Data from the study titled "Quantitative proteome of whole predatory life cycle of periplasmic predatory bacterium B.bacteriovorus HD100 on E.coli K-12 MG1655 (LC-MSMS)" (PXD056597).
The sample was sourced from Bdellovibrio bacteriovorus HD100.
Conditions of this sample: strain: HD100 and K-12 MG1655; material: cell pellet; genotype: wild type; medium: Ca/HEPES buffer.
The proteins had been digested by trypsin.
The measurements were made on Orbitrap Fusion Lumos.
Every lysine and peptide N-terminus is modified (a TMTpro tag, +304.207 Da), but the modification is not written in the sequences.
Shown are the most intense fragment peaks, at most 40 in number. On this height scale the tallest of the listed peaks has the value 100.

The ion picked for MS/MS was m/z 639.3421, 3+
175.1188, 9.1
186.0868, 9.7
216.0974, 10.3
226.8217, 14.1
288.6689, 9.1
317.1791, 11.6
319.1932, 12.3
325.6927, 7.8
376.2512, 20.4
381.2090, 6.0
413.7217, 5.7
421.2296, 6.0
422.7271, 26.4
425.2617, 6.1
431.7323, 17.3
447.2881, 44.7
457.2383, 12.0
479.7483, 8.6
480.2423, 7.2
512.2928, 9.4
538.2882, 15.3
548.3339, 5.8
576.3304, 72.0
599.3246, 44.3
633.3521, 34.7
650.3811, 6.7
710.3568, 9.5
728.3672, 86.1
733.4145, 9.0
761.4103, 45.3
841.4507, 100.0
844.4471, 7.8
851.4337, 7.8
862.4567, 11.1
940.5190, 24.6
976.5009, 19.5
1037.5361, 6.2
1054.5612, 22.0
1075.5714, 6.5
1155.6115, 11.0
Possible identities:
1) AAEGQTNVIESSHLR | 99%
PTMs: only the fixed ones
Formula: C74[13C]7H135N23[15N]2O28
Error: -2.0 ppm
Matched intensity: 79%
Bond coverage: 13 of 14
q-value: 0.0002
Protein: Beta-ketoacyl-[acyl-carrier-protein] synthase III (fabH, Q6MLJ5)
Location: 173-187
Protein's organism: Bdellovibrio bacteriovorus
Order not shown by the fragments: H13-L14
Annotated peaks: y1 = 175.1188; GQ internal = 186.0868; TN internal = 216.0974; b1 = 376.2512; y7^2 = 421.2296; y3 = 425.2617; b2 = 447.2881; y4 = 512.2928; a3 = 548.3339; b3 = 576.3304; y5 = 599.3246; b4 = 633.3521; y6-H2O = 710.3568; y6 = 728.3672; a5 = 733.4145; b5 = 761.4103; y7 = 841.4507; b6-H2O = 844.4471; b6 = 862.4567; y8 = 940.5190; b7 = 976.5009; y9-NH3 = 1037.5361; y9 = 1054.5612; b8 = 1075.5714; y10 = 1155.6115